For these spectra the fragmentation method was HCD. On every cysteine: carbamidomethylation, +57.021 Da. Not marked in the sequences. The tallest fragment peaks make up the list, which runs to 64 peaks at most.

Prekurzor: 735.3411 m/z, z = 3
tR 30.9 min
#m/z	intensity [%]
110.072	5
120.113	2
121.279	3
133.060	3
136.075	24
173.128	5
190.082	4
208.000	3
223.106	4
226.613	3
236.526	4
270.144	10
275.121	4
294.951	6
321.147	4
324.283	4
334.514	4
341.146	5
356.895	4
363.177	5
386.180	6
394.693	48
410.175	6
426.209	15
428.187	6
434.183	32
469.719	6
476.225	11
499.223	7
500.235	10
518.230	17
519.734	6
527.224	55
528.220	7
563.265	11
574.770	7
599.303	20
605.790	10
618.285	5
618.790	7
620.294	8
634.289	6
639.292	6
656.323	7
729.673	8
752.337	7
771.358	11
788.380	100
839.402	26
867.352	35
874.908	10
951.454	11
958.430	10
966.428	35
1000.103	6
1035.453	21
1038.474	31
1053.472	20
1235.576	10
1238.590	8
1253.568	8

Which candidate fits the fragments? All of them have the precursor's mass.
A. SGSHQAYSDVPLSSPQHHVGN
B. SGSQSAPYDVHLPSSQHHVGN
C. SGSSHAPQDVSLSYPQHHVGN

Answer: C

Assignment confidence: almost certain, 99%
Fragment annotation: 133.060 is y1+ +N; 190.082 is y2+ +G; 426.209 is y4+ +HV; 563.265 is y5+ +H; 788.380 is y7+ +PQ; 394.693 is y7++; 951.454 is y8+ +Y; 476.225 is y8++; 1038.474 is y9+ +S; 519.734 is y9++; 1238.590 is y11+ +SL; 839.402 is y15++; 874.908 is y16++ +A; 527.224 is b6+; 752.337 is b8+ +PQ; 867.352 is b9+ +D; 434.183 is b9++; 966.428 is b10+ +V; 1053.472 is b11+ +S; 1253.568 is b13+ +LS; 958.430 is b18++; 771.358 is y7-NH3+; 386.180 is y7-NH3++; 1035.453 is b11-H2O+; 518.230 is b11-H2O++; 574.770 is b12-H2O++; 1235.576 is b13-H2O+; 618.285 is b13-H2O++; 618.790 is b13-NH3++; 499.223 is a6+; 729.673 is parent-NH3+++; 341.146 is internal PQD; 363.177 is internal PQH; 500.235 is internal PQHH; 599.303 is internal PQHHV; 656.323 is internal PQHHVG; 110.072 is imm(H); 136.075 is imm(Y)